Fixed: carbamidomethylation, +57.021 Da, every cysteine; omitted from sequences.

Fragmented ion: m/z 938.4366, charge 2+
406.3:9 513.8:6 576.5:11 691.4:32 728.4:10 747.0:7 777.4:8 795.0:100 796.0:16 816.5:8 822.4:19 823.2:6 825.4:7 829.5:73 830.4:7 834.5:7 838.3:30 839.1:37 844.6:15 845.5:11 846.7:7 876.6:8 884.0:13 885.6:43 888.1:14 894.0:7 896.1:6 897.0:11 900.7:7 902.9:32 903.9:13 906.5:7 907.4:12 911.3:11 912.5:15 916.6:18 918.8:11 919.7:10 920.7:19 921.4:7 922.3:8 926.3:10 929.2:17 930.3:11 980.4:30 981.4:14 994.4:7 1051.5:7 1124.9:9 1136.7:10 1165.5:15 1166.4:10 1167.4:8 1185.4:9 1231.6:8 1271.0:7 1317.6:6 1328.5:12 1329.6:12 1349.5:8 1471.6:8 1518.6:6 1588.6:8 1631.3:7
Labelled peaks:
y3	406.3
y5	576.5
y6	691.4
y7	822.4
y9	980.4
y10	1051.5
y11	1165.5
y12	1328.5
y14	1588.6
y14^2	795.0
y15^2	838.3
b7	825.4
b11	1185.4
y15-H2O^2	829.5
y7 M+1	823.2
y9 M+1	981.4
y11 M+1	1166.4
Possible peptides:
1) ISSPYYNASAMDGICVK 99%
Mods: only the fixed ones; Elemental formula: C81H126N20O27S2; Precursor mass error: +2.3 ppm; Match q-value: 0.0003; Observed mass: 1874.859 Da; Order taken from the database: I1-S2, P4-Y5, S9-A10, G13-I14, C15-K17

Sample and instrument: The biological material was derived from Eubacterium limosum. Conditions of this sample: strain: ATCC 8486; genome: CP019962.1; material: cells; treatment: gamma-butyrobetaine as growth substrate; dose: 50 mM; medium: defined anaerobic low salt medium. Protein cleavage by trypsin. Which instrument? Orbitrap Fusion. Low-resolution MS/MS; allow 0.5 m/z on fragment masses.